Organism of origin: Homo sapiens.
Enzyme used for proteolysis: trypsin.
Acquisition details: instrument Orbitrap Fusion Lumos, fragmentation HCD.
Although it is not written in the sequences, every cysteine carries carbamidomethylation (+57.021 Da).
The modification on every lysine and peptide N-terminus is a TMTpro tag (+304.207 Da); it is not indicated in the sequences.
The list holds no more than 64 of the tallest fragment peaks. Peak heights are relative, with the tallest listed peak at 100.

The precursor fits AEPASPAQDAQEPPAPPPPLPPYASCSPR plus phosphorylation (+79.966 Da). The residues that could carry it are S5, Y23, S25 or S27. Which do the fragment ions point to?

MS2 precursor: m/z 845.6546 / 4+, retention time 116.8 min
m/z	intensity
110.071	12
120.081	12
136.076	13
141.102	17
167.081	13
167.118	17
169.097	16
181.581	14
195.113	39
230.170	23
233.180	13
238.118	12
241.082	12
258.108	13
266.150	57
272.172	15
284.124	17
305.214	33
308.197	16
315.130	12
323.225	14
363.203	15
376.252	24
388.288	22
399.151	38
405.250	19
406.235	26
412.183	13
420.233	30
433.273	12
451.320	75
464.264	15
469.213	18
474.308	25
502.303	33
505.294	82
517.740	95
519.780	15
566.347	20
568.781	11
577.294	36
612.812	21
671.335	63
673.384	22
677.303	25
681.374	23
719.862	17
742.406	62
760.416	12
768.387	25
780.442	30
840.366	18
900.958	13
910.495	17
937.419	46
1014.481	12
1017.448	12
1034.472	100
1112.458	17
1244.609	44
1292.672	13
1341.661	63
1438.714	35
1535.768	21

The ions y9(2+) at 517.740, y12(2+) at 671.335 and y9 at 1034.472 fit S5 and not Y23. The observation of y9(2+) at 517.740, y12(2+) at 671.335 and y9 at 1034.472 is consistent with S5 and inconsistent with S25. Modification at S5 explains y9(2+) at 517.740, y12(2+) at 671.335 and y9 at 1034.472; modification at S27 does not. The location is S5: AEPAS[Phospho]PAQDAQEPPAPPPPLPPYASCSPR.

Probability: 99%
Annotation: [(272.172, "y2"), (677.303, "y6"), (469.213, "y8(2+)"), (1034.472, "y9"), (517.740, "y9(2+)"), (1244.609, "y11"), (1341.661, "y12"), (671.335, "y12(2+)"), (1438.714, "y13"), (719.862, "y13(2+)"), (1535.768, "y14"), (768.387, "y14(2+)"), (900.958, "y17(2+)"), (376.252, "b1"), (505.294, "b2"), (673.384, "b4"), (1017.448, "y9-NH3"), (742.406, "b5-H3PO4"), (910.495, "b7-H3PO4"), (141.102, "internal PA-CO"), (167.118, "internal PP-CO"), (169.097, "internal PA"), (195.113, "internal PP"), (258.108, "internal QE"), (266.150, "internal PPA"), (308.197, "internal PPL"), (315.130, "internal AQD"), (363.203, "internal PPAP"), (405.250, "internal PPPL"), (412.183, "internal PAQD"), (502.303, "internal PPPPL"), (136.076, "immonium Y"), (305.214, "whole tag")]